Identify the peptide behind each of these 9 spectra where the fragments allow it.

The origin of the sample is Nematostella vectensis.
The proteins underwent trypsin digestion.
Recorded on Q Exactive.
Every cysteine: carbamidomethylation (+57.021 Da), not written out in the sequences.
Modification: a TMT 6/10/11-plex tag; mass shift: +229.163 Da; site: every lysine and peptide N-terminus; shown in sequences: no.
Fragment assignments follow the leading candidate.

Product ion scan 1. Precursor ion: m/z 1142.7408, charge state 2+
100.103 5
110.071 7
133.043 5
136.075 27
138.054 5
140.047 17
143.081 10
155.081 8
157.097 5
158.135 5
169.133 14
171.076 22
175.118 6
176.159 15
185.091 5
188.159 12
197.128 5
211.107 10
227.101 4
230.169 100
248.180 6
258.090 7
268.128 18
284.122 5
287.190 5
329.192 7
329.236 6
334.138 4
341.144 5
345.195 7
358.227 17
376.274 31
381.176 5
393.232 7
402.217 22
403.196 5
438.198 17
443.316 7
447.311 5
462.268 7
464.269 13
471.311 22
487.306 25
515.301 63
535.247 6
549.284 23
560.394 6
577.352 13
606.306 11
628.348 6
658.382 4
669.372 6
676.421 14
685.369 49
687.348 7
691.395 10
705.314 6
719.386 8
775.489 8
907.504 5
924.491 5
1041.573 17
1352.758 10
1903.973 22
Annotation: none made
Potential peptides: unassigned
Precursor neutral mass: 2283.467 Da

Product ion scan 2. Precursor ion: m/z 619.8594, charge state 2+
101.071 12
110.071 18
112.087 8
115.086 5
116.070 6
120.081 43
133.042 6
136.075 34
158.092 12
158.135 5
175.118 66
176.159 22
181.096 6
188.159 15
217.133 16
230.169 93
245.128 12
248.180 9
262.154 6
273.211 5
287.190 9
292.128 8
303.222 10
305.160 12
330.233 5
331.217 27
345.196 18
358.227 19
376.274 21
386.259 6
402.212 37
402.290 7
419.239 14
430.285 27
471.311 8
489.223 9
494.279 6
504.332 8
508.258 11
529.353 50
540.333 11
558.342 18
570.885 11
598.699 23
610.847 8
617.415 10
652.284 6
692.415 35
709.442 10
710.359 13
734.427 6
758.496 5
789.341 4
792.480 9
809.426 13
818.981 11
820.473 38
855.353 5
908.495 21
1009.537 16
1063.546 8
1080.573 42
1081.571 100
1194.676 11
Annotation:
y1: 175.118
y3: 419.239
y5: 710.359
y6: 809.426
y7: 908.495
b1: 331.217
b2: 430.285
b3: 529.353
b4: 692.415
b5: 820.473
y1-NH3: 158.092
y2-NH3: 305.160
y3-NH3: 402.212
a1: 303.222
a2: 402.290
a5: 792.480
p-H2O^2+: 610.847
int(PF-CO): 217.133
int(PF): 245.128
int(YQ): 292.128
immonium Q: 101.071
immonium R-NH3: 112.087
immonium F: 120.081
immonium Y: 136.075
whole tag: 230.169
Potential peptides:
1) TVVYQPFR, probability 90%
Modifications: only the fixed ones | Formula: C56[13C]4H92N13[15N]O14 | Theoretical neutral mass: 1237.7022 Da | Mass error: +1.7 ppm | Share of listed intensity explained: 55% | Bonds covered: 6 of 7 | Protein's organism: Nematostella vectensis | Precursor neutral mass: 1237.704 Da | Stretches of unproven order: P6-F7

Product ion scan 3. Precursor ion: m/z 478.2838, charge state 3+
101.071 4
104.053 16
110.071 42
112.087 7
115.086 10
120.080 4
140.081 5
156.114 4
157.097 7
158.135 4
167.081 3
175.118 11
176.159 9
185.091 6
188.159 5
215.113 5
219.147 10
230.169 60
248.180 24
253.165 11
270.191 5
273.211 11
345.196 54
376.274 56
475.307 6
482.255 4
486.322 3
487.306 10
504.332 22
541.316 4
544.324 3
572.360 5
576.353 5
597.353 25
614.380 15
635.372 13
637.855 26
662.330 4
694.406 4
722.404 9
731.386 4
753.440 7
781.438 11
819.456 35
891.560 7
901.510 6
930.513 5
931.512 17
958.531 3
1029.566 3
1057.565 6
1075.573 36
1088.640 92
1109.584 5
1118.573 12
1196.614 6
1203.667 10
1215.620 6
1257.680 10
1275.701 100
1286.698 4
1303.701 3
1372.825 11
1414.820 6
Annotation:
y1: 376.274
y2: 504.332
y3: 635.372
y4: 722.404
y5: 819.456
y7: 1088.640
b1: 345.196
b3: 614.380
b7: 1057.565
y2-H2O: 486.322
y2-NH3: 487.306
y6-NH3: 958.531
b3-NH3: 597.353
b4-NH3: 694.406
b5-NH3: 781.438
a7: 1029.566
immonium Q: 101.071
immonium M: 104.053
immonium R-NH3: 112.087
whole tag: 230.169
Potential peptides:
1) DLRPSMQK, probability 98%
Modifications: only the fixed ones | Formula: C56[13C]8H111N15[15N]2O17S | Theoretical neutral mass: 1431.8274 Da | Mass error: +1.5 ppm | Share of listed intensity explained: 48% | Bonds covered: 6 of 7 | Protein's organism: Nematostella vectensis | Precursor neutral mass: 1431.830 Da | Stretches of unproven order: L2-R3

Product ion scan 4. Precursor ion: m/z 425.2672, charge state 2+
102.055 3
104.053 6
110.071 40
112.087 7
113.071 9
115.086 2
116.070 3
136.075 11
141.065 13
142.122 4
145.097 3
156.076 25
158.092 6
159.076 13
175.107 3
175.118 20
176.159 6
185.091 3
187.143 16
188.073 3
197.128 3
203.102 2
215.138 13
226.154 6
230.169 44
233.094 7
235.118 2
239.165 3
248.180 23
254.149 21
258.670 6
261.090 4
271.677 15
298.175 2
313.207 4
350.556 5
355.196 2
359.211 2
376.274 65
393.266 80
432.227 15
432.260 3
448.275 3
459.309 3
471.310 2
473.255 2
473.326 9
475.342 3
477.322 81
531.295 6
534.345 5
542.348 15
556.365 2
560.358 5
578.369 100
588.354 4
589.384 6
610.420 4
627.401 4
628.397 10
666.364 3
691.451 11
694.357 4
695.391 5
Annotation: none made
Potential peptides: unknown
Precursor neutral mass: 848.520 Da

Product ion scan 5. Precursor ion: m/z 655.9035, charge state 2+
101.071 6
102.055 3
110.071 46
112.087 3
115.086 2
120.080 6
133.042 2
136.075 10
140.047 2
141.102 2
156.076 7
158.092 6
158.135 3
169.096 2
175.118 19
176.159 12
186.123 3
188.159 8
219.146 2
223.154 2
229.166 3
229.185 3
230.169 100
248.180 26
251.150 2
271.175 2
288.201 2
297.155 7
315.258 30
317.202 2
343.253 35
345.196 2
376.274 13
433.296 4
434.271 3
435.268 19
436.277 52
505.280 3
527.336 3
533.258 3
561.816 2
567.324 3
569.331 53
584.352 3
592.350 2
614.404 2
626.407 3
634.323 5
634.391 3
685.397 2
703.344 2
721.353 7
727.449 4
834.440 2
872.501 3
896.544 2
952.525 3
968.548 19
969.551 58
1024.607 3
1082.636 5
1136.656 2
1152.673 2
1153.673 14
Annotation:
y1: 175.118
y2: 288.201
y5: 584.352
y6: 685.397
y9: 968.548
b1: 343.253
b3: 527.336
b4: 626.407
b5: 727.449
y1-NH3: 158.092
y2-NH3: 271.175
y5-NH3: 567.324
a1: 315.258
immonium Q: 101.071
immonium R-NH3: 112.087
whole tag: 230.169
Potential peptides:
1) LPSVTPAQIR, probability 80%
Precursor neutral mass: 1309.792 Da

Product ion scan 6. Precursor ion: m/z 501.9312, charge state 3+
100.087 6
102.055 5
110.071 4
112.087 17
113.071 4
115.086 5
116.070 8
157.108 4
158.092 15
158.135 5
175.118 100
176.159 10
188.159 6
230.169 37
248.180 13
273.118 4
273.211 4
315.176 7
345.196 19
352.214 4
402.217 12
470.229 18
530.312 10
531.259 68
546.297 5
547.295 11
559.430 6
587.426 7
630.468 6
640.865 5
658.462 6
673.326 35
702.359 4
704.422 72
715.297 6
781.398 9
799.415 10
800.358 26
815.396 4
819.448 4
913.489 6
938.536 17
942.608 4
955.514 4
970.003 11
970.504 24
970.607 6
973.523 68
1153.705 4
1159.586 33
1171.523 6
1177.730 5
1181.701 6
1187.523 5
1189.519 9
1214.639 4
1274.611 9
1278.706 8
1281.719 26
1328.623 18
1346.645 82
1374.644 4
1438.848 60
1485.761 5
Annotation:
y1: 175.118
y4: 704.422
y5: 819.448
y7: 973.523
y9: 1159.586
b1: 345.196
b2: 402.217
b3: 531.259
b6: 800.358
b8: 1214.639
y1-H2O: 157.108
y1-NH3: 158.092
y2-NH3: 273.118
y7-H2O: 955.514
int(GDK): 530.312
int(PGDKGD): 799.415
immonium E: 102.055
immonium R-NH3: 112.087
whole tag: 230.169
Potential peptides:
1) DGEPGDKGDR, probability 95%
Modifications: only the fixed ones | Formula: C56[13C]8H104N16[15N]2O23 | Theoretical neutral mass: 1502.7731 Da | Mass error: -0.9 ppm | Share of listed intensity explained: 50% | Bonds covered: 7 of 9 | Protein's organism: Nematostella vectensis | Precursor neutral mass: 1502.772 Da | Stretches of unproven order: P4-G5, K7-G8

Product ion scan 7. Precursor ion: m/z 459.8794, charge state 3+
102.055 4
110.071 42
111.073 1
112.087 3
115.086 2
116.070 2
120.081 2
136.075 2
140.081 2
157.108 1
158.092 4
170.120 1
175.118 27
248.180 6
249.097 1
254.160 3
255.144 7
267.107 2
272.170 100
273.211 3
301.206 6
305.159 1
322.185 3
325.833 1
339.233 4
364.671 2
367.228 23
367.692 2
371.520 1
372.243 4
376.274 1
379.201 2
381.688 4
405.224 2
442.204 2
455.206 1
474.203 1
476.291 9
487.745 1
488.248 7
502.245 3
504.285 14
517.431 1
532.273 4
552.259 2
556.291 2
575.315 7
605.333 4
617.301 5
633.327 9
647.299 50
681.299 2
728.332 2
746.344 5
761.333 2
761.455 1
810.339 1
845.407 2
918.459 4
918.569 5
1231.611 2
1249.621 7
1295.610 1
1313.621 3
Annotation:
y1: 175.118
y2: 322.185
b1: 367.228
b2: 504.285
b3: 633.327
b4^2+: 381.688
b5^2+: 455.206
y1-H2O: 157.108
y1-NH3: 158.092
y2-NH3: 305.159
y3-CH4SO: 405.224
y4-CH4SO: 552.259
y5-CH4SO: 681.299
y6-CH4SO: 810.339
b5-CH4SO: 845.407
a1: 339.233
a2: 476.291
a3: 605.333
immonium E: 102.055
immonium H: 110.071
immonium R-NH3: 112.087
immonium F: 120.081
immonium H M+1: 111.073
Potential peptides:
1) HHEEM[Oxidation]M[Oxidation]FR, probability 95%
Modifications: oxidation on M5 and oxidation on M6 | Formula: C55[13C]4H89N16[15N]O17S2 | Theoretical neutral mass: 1376.6168 Da | Mass error: -0.3 ppm | Share of listed intensity explained: 38% | Bonds covered: 7 of 7 | Protein's organism: Nematostella vectensis | Precursor neutral mass: 1376.616 Da | Stretches of unproven order: none

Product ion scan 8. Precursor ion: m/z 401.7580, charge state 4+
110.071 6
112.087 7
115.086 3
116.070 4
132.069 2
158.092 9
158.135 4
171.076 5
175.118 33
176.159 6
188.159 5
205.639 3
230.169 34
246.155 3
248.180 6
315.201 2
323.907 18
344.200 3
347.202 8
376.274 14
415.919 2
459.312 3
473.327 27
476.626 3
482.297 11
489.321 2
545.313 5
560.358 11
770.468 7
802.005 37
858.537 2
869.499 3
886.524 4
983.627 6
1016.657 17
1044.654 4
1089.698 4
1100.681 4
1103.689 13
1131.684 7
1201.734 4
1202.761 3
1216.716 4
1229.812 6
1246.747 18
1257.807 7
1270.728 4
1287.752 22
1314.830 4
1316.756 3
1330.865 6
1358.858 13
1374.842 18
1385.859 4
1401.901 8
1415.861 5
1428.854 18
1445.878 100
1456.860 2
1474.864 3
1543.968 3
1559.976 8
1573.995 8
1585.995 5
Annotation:
y1: 376.274
y2: 473.327
y3: 560.358
y4^2+: 459.312
y6: 1103.689
b6: 1044.654
b7: 1131.684
whole tag: 230.169
Potential peptides:
1) LASADKSPK, probability 55%
Precursor neutral mass: 1603.003 Da

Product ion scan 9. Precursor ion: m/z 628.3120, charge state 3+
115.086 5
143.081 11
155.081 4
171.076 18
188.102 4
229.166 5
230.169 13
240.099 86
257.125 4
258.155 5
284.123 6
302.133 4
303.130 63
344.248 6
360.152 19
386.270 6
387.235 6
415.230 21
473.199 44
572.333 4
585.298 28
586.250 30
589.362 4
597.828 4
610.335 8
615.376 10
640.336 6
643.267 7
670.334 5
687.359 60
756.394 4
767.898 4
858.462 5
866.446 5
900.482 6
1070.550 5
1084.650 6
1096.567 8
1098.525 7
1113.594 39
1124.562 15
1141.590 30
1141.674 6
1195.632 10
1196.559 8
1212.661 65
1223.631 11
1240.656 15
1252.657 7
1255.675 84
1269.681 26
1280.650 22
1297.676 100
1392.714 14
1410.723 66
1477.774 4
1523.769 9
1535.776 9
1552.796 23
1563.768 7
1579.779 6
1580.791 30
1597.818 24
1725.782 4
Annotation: none made
Potential peptides: none found
Precursor neutral mass: 1881.914 Da